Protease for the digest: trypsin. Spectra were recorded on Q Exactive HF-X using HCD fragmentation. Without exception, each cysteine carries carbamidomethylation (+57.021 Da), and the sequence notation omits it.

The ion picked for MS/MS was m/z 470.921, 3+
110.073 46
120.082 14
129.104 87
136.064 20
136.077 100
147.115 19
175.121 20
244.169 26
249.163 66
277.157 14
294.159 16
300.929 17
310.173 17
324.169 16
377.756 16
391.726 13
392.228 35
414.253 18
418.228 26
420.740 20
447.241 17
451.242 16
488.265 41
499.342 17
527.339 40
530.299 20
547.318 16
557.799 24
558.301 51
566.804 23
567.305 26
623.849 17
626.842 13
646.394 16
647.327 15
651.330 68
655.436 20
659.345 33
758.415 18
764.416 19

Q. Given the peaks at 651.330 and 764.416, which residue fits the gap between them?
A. Difference 113.086, in line with leucine or isoleucine (L/I) (residue mass 113.084).

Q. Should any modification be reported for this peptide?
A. No modification to report.

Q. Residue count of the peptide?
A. A total of 12 residues.

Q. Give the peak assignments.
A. 110.073 -> imm. H, 136.077 -> imm. Y, 175.121 -> y1, 324.169 -> b6^2, 418.228 -> y10^3, 447.241 -> y11^3, 451.242 -> y7^2, 488.265 -> y4, 626.842 -> y10^2, 651.330 -> y5, 764.416 -> y6

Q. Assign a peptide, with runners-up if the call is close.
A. ASHITHLYNAQR
P(correct): 99%
Competing matches: none close
Looks chimeric with: RGTVIKVEGTQPK, 3+, precursor 471.62. Ions: 147.115 -> y1, 244.169 -> y2, 414.253 -> b4, 527.339 -> b5, 530.299 -> y5, 655.436 -> b6, 659.345 -> y6, 758.415 -> y7